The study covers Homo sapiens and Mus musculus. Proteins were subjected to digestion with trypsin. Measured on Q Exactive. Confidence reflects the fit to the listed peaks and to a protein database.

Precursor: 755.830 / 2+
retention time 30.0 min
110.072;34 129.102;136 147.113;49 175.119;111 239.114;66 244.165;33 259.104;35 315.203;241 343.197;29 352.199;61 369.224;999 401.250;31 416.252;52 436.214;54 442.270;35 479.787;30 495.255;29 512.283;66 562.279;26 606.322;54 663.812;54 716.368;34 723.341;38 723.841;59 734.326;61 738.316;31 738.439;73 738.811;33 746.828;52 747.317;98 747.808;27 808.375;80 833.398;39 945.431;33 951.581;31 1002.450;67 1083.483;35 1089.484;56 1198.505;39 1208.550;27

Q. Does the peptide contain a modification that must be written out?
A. No, none to report.

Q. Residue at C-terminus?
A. Arginine (R)

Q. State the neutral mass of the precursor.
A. 1509.645 Da, found by subtracting 1.00728 from the m/z and multiplying the difference by 2.

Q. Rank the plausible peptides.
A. SGNYSGHSDGISSSR [0.99]

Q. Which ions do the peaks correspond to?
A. 175.119 y1 | 436.214 y4 | 606.322 y6 | 808.375 y8 | 945.431 y9 | 1002.450 y10 | 1089.484 y11 | 259.104 b3 | 746.828 precursor-18^2 | 747.317 precursor-17^2 | 110.072 immonium H

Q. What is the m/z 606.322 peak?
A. The peak at m/z 606.322 comes from y6, that is, the last 6 residues (GISSSR), charge 1+.

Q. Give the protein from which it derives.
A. Rho GTPase-activating protein 21 (ARHGAP21, Q5T5U3, Homo sapiens), residues 348 to 362.

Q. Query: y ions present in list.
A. y1, y4, y6, y8, y9, y10 and y11.

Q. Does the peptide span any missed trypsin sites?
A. No missed sites.